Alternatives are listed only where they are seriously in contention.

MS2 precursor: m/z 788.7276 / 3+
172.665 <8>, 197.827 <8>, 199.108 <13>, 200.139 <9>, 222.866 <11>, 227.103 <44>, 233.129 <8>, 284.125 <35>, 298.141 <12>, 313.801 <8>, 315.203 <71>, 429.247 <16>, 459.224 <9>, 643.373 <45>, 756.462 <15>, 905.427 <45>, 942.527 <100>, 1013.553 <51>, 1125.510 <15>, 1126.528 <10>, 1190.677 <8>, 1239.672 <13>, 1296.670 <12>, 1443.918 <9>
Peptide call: GDASKPYSVYGPEAGELTLNPAK
Confidence in the match: strong
Elemental formula: C105H162N26O36
Monoisotopic mass: 2363.1645 Da
Intensity explained: 88%
Source protein: Elongation factor 1-beta (BJF96_g4821, A0A2J8CWZ0)
Residues: 72-94
Order not shown by the fragments: G1-K5, P6-V9, P12-E13, G15-E16, T18-L19, P21-K23
Marked peaks: {"315.203": "y3", "429.247": "y4", "643.373": "y6", "756.462": "y7", "942.527": "y9", "1013.553": "y10", "1239.672": "y12", "1296.670": "y13", "459.224": "b5", "905.427": "b9", "1125.510": "b11", "200.139": "y2-H2O", "199.108": "internal-PE-CO", "227.103": "internal-PE", "284.125": "internal-GPE", "298.141": "internal-PEA"}

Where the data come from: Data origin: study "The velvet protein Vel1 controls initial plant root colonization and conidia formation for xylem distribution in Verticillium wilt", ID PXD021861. The biological source of the sample is Verticillium dahliae JR2. Recorded for this sample: strain: JR2; material: mycelium; medium: potato dextrose medium; time: 72 h growth; extract: GFP-Trap affinity pull-down. The proteins were cleaved with trypsin. Acquired on Q Exactive HF. Note that fragments of known charge are reported as if singly charged.